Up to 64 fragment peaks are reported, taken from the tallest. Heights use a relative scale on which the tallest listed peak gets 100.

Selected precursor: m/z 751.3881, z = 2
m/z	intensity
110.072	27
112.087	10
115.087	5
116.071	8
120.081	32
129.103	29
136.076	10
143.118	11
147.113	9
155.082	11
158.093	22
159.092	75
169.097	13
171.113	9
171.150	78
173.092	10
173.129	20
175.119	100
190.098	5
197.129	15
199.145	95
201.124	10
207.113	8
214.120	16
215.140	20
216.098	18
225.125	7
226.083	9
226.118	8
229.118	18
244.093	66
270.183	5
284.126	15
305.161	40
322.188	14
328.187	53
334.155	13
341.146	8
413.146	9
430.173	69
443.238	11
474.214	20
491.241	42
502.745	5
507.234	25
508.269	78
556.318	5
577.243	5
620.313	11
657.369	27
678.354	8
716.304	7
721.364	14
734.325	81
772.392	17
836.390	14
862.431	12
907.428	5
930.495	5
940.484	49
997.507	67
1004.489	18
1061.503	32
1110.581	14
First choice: VVEIGPADTLGGM[Oxidation]AR
Match probability: 99%
Modified residues: oxidation on M13; Calculated mass: 1500.7606 Da; Bond coverage: 10 of 14; Protein: Fatty acid synthase subunit alpha (cel-1, V5IMT9); Residues: 44-58; Organism: Neurospora crassa; Order not shown by the fragments: G11-A14
What each peak is:
110.072	27	unassigned
112.087	10	immonium R-NH3
115.087	5	unassigned
116.071	8	unassigned
120.081	32	unassigned
129.103	29	unassigned
136.076	10	unassigned
143.118	11	unassigned
147.113	9	unassigned
155.082	11	unassigned
158.093	22	y1-NH3
159.092	75	unassigned
169.097	13	unassigned
171.113	9	unassigned
171.150	78	a2
173.092	10	unassigned
173.129	20	unassigned
175.119	100	y1
190.098	5	unassigned
197.129	15	unassigned
199.145	95	b2
201.124	10	unassigned
207.113	8	unassigned
214.120	16	unassigned
215.140	20	unassigned
216.098	18	unassigned
225.125	7	unassigned
226.083	9	unassigned
226.118	8	int. GPA
229.118	18	unassigned
244.093	66	unassigned
270.183	5	unassigned
284.126	15	int. PAD
305.161	40	unassigned
322.188	14	unassigned
328.187	53	b3
334.155	13	unassigned
341.146	8	int. GPAD
413.146	9	unassigned
430.173	69	unassigned
443.238	11	y5-CH4SO
474.214	20	unassigned
491.241	42	unassigned
502.745	5	y10++
507.234	25	y5
508.269	78	unassigned
556.318	5	y6-CH4SO
577.243	5	unassigned
620.313	11	y6
657.369	27	y7-CH4SO
678.354	8	unassigned
716.304	7	unassigned
721.364	14	y7
734.325	81	unassigned
772.392	17	y8-CH4SO
836.390	14	y8
862.431	12	unassigned
907.428	5	y9
930.495	5	unassigned
940.484	49	y10-CH4SO
997.507	67	y11-CH4SO
1004.489	18	y10
1061.503	32	y11
1110.581	14	unassigned

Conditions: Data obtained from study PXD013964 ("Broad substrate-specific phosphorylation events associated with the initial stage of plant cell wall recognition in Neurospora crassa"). Taxon: Neurospora crassa. The sample was digested using trypsin. The spectra were recorded on Q Exactive.